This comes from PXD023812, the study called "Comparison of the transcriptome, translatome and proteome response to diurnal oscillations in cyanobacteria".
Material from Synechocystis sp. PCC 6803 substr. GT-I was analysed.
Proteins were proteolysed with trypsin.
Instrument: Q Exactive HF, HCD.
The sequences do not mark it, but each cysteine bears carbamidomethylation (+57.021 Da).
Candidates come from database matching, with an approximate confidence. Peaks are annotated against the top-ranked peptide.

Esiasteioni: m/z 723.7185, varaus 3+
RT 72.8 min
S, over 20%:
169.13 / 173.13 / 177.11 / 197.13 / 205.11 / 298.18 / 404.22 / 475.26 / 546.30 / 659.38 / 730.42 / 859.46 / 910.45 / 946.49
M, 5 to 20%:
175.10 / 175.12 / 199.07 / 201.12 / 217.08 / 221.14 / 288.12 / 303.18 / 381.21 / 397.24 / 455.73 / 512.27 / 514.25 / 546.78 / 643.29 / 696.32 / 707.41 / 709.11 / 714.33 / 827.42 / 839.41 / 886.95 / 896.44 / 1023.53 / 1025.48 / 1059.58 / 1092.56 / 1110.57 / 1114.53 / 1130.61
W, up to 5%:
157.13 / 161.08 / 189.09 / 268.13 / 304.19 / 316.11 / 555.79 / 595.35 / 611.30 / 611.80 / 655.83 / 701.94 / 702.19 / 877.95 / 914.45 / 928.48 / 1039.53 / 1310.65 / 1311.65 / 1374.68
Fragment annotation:
* 175.12 = y1 +R
* 303.18 = y2 +Q
* 404.22 = y3 +T
* 475.26 = y4 +A
* 546.30 = y5 +A
* 659.38 = y6 +I
* 730.42 = y7 +A
* 859.46 = y8 +E
* 946.49 = y9 +S
* 1059.58 = y10 +I
* 1130.61 = y11 +A
* 1374.68 = y13 +DE
* 886.95 = y17++
* 201.12 = b2 +SL
* 298.18 = b3 +P
* 397.24 = b4 +V
* 1039.53 = b10
* 1110.57 = b11 +A
* 928.48 = y9-H2O
* 877.95 = y17-H2O++
* 1092.56 = b11-H2O
* 173.13 = a2
* 169.13 = internal PV-CO
* 189.09 = internal ST
* 197.13 = internal PV
* 199.07 = internal SE-H2O
* 217.08 = internal SE
* 288.12 = internal SEA
* 316.11 = internal DEA
* 381.21 = internal PVPS
* 514.25 = internal PSTID
* 595.35 = internal PVPSTI
* 643.29 = internal PSTIDE
Candidate sequences: {"SLPVPSTIDEAISEAIAATQR": "high, 99%"}
Formula: C93H157N25O34; Mass error: +0.5 ppm; Share of listed intensity explained: 71%; Bond coverage: 15 of 20; Protein match: Slr1702 protein (slr1702, P73200); Residues: 2-22; Taxon: Synechocystis sp.